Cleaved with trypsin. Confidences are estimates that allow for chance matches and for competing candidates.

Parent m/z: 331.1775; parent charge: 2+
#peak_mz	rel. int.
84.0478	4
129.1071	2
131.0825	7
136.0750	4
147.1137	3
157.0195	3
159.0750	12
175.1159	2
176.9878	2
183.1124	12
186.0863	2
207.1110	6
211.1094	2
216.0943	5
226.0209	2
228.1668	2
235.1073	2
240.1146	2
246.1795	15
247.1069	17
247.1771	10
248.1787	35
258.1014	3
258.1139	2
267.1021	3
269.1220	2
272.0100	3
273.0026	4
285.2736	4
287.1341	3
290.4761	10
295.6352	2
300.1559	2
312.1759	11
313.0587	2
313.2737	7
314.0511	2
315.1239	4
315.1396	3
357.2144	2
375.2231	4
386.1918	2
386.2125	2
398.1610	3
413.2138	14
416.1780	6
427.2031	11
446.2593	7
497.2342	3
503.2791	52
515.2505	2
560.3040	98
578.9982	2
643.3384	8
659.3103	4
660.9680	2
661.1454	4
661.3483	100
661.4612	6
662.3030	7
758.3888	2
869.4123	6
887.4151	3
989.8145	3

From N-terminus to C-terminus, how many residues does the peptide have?
7 amino acid residues.

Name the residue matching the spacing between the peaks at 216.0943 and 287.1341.
The step is 71.0398; alanine (A) has residue mass 71.0371 and matches it.

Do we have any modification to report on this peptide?
No reportable modification.

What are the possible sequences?
TGGAEVK
Probability: 0.99

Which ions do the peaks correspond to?
131.0825: a2; 147.1137: y1; 159.0750: b2; 186.0863: internal-GGA; 216.0943: b3; 246.1795: y2; 269.1220: b4-H2O; 287.1341: b4; 300.1559: internal-AEV; 357.2144: y3-H2O; 375.2231: y3; 398.1610: b5-H2O; 416.1780: b5; 446.2593: y4; 497.2342: b6-H2O; 503.2791: y5; 515.2505: b6; 560.3040: y6; 661.3483: p

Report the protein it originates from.
Adhesin (alpB, A0PAR3, Helicobacter pylori), residues 507 to 513.